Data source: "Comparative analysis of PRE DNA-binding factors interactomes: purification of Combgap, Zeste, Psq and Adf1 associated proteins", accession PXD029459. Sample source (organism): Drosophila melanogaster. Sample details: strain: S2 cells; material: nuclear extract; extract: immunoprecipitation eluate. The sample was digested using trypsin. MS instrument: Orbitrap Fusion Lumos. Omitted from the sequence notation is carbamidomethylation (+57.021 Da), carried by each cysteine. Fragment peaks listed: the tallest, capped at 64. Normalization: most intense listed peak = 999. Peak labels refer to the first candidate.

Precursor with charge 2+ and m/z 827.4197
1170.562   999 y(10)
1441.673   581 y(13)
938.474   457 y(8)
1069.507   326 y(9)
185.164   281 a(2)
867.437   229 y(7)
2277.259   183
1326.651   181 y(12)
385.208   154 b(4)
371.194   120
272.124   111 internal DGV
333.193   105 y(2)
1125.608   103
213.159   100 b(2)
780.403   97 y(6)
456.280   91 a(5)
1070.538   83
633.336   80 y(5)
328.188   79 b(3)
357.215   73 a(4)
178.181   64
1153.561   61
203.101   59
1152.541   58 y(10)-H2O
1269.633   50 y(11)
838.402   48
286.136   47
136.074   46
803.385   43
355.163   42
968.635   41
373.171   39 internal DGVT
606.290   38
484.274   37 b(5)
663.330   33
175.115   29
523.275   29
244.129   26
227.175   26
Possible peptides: {"VIDGVTMASFSNVWK": "high, 99%"}
Modifications: none
Elemental formula: C75H116N18O22S
Theoretical neutral mass: 1652.8232 Da
Mass error: +1.0 ppm
Matched intensity: 79%
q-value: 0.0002
Source protein: Dihydrolipoamide acetyltransferase component of pyruvate dehydrogenase complex (Dbct, Q9VXY3)
Neutral mass: 1652.825 Da
Order taken from the database: V1-I2, S11-V13, W14-K15